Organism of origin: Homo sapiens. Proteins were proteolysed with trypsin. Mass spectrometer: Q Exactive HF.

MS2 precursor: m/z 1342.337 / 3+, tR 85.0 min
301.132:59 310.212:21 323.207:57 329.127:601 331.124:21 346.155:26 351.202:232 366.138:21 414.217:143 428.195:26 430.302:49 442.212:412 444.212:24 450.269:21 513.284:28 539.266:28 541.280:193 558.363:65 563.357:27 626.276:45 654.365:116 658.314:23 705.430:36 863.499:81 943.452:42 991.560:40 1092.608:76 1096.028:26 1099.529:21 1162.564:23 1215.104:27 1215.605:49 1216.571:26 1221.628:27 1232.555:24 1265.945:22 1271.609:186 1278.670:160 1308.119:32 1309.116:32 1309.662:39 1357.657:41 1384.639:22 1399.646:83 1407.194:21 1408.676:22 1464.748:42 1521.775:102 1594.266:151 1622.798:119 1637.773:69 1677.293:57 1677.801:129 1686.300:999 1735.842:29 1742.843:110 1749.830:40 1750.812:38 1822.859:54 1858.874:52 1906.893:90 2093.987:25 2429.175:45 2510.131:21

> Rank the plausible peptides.
VIPAC(+57.02)LPSPNYVVADRTEC(+57.02)FITGWGETQGTFGAGLLK, 99%

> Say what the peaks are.
y31^2 1686.300 | PAC(+57.02) internal 329.127 | IPAC(+57.02) internal 442.212 | b5 541.280 | y35^3 1271.609 | y13 1278.670 | y29^2 1594.266 | y31-NH3^2 1677.801 | y16 1622.798 | b6 654.365 | y32^2 1742.843 | y15 1521.775 | y35^2 1906.893 | y9 863.499 | y11 1092.608 | y30^2 1637.773 | y6 558.363 | y31-H2O^2 1677.293 | y33^2 1822.859 | y4 430.302 | y22^2 iso1 1215.605 | y22 2429.175 | y14 1464.748 | y25^2 1357.657 | y10 991.560 | y7 705.430 | y24^2 1308.119 | PAC(+57.02)LP internal 539.266 | a5 513.284 | y12 1221.628 | y22^2 1215.104 | PSPNYV internal 658.314 | b3 310.212 | y26^2 1407.194